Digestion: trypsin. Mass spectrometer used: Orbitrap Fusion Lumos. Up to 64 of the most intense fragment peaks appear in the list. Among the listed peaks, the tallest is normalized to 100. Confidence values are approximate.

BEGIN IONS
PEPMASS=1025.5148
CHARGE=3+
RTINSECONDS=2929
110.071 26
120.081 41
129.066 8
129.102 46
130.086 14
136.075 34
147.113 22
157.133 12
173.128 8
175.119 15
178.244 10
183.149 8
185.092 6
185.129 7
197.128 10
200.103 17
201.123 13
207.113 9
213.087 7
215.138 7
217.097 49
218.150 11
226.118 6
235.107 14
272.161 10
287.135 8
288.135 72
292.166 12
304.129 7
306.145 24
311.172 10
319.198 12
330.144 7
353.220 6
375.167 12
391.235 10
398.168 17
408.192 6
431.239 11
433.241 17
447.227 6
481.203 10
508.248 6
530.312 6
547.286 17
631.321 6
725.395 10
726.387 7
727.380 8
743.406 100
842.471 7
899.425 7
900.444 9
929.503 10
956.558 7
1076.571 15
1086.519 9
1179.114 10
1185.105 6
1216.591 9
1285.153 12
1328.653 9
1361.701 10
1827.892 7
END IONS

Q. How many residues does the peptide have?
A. It has 30 residues.

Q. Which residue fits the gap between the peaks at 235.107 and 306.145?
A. The step is 71.038; alanine (A) has residue mass 71.037 and matches it.

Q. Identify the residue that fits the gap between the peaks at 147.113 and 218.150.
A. The gap equals 71.037 and corresponds to alanine (A), which has a residue mass of 71.037.

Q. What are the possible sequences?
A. FSAISPDGQTIAFSYKGDIFSVPVNGGTAK
Confidence in the match: 90%

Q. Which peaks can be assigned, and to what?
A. [(147.113, "y1"), (218.150, "y2"), (319.198, "y3"), (433.241, "y5"), (547.286, "y6"), (743.406, "y8"), (842.471, "y9"), (929.503, "y10"), (1076.571, "y11"), (1361.701, "y14"), (1179.114, "y23^2+"), (1285.153, "y25^2+"), (1328.653, "y26^2+"), (235.107, "b2"), (306.145, "b3"), (129.102, "y1-18"), (130.086, "y1-17"), (201.123, "y2-17"), (725.395, "y8-18"), (726.387, "y8-17"), (217.097, "b2-18"), (288.135, "b3-18"), (207.113, "a2"), (157.133, "int AI-28"), (185.092, "int SP"), (185.129, "int AI"), (197.128, "int VP"), (213.087, "int PD"), (215.138, "int TI"), (272.161, "int SAI"), (287.135, "int GQT"), (292.166, "int YK"), (311.172, "int PVN"), (398.168, "int FSY"), (120.081, "imm F"), (136.075, "imm Y")]

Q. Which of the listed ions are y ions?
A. y1, y2, y3, y5, y6, y8, y9, y10, y11, y14, y23, y25 and y26.

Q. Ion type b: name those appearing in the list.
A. b2 and b3.

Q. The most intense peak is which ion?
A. Identity of m/z 743.406: y8 - the last 8 residues (PVNGGTAK), charge 1+.

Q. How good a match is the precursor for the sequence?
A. By calculation the m/z is 1025.5205, which means an error of -5.6 ppm.